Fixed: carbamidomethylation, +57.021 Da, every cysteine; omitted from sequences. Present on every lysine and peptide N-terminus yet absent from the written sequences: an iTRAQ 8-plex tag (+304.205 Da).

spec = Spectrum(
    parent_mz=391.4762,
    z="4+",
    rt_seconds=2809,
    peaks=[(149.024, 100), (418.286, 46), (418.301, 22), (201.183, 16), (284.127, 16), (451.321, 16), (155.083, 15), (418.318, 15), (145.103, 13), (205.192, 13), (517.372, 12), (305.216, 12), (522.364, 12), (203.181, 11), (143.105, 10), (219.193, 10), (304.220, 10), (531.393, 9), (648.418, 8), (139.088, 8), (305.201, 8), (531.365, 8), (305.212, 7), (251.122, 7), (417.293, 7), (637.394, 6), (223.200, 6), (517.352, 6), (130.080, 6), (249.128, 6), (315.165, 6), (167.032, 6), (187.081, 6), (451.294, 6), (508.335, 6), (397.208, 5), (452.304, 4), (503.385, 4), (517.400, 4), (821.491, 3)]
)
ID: LVMMFEGK (highly likely)
Elemental formula: C57[13C]14H119N15[15N]2O17S2 | Calculated monoisotopic mass: 1561.8822 Da | Precursor error: -4.1 ppm | Explained intensity: 17% | Species: Felis catus | Observed mass: 1561.876 Da | Stretches of unproven order: M4-F5
Labelled peaks:
418.301	b1
451.321	y1
517.372	b2
305.216	whole tag
648.418	b3
637.394	y3
508.335	y2

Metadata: Sample: Felis catus. Sample conditions: time: 7 days post-infection. The proteins were cleaved with trypsin. The measurements were made on TripleTOF 5600.